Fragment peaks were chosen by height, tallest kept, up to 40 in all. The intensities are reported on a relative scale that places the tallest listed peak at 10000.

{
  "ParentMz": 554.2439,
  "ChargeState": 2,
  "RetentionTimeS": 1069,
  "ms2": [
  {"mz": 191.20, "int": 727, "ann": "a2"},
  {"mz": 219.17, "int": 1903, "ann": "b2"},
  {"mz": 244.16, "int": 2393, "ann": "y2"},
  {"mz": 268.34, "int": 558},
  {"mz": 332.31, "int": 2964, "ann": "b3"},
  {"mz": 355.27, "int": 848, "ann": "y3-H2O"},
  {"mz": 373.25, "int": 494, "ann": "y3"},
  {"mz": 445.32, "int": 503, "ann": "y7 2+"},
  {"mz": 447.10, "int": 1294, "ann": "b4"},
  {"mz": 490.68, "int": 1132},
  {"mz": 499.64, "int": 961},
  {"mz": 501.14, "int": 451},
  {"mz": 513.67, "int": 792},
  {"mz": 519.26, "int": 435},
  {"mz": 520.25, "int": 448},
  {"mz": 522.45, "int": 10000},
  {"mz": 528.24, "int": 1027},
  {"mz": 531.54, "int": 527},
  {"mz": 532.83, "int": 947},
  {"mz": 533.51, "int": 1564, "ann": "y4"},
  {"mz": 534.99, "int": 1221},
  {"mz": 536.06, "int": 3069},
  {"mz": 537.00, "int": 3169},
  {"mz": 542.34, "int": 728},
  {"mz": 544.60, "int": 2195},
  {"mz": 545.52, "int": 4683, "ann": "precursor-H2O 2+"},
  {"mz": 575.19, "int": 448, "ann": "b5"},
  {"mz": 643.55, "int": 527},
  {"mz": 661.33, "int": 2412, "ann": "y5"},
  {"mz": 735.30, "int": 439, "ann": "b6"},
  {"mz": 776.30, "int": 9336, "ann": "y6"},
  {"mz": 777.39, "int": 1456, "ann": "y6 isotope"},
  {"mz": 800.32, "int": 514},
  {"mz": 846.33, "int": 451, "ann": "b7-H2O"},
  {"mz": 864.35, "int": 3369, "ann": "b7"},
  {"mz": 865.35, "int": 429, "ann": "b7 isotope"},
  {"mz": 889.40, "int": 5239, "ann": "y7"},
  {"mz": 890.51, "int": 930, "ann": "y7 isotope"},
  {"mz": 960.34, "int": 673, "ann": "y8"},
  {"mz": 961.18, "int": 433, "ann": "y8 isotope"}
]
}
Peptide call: M[Oxidation]ALDQC[Carbamidomethyl]EPK, probability 0.99
Chemical formula: C44H74N12O17S2
Calculated monoisotopic mass: 1106.4736 Da
Error: -0.3 ppm
Matched intensity: 60%
Cleavages seen: 7 of 8
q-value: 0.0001

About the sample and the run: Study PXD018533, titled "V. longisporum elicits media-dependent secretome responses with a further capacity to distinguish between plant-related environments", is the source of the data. Origin (species): Verticillium longisporum. Supernatant proteins precipitated with TCA/acetone, separated by 12% SDS-PAGE, lanes cut into ten slices, in-gel trypsin digestion; C18 PepMap nano-LC with LTQ Velos Pro MS/MS; Proteome Discoverer Sequest/Mascot search, spectral counting. Experimental condition: strain: Vl43; material: culture supernatant (exoproteome); medium: simulated xylem medium; time: 4 days in test medium after 4 days pre-culture. Proteins were subjected to digestion with trypsin. MS instrument: LTQ Orbitrap Velos | fragmentation: CID. MS2 resolution: low (0.5 m/z tolerance).